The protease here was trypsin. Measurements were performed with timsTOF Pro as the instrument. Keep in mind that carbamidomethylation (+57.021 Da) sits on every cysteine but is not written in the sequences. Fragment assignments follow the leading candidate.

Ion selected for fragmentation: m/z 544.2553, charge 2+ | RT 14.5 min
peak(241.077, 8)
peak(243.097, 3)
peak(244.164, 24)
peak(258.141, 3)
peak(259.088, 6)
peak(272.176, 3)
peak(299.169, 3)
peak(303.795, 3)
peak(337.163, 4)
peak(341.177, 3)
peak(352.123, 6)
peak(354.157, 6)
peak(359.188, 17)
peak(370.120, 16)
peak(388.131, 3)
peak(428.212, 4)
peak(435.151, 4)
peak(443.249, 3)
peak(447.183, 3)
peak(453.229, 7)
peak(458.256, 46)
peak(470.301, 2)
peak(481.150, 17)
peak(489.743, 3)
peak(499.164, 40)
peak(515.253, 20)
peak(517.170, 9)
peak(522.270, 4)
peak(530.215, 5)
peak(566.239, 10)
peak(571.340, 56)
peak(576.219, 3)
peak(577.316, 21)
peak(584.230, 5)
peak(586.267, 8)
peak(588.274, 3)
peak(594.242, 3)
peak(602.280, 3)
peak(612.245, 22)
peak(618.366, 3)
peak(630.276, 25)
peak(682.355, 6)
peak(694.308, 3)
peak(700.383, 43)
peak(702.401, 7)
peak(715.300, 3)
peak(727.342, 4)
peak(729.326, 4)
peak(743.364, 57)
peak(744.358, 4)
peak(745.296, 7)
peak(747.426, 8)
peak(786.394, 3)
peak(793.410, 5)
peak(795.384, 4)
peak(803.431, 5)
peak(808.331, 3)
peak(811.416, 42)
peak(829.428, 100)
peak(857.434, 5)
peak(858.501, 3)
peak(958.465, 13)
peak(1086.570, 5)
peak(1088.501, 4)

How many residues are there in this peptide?
A total of 9 residues.

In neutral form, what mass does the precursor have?
It comes to 1086.496 Da, via (m/z − 1.00728) × 2.

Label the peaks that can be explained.
244.164: y2 +PK, 359.188: y3 +D, 458.256: y4 +V, 571.340: y5 +L, 700.383: y6 +E, 829.428: y7 +E, 958.465: y8 +E, 259.088: b2 +EE, 388.131: b3 +E, 517.170: b4 +E, 729.326: b6 +LV, 341.177: y3-H2O, 811.416: y7-H2O, 241.077: b2-H2O, 370.120: b3-H2O, 499.164: b4-H2O, 612.245: b5-H2O

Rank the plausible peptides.
EEEELVDPK, 0.99

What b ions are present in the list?
b2, b3, b4 and b6.

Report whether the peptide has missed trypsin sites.
Zero.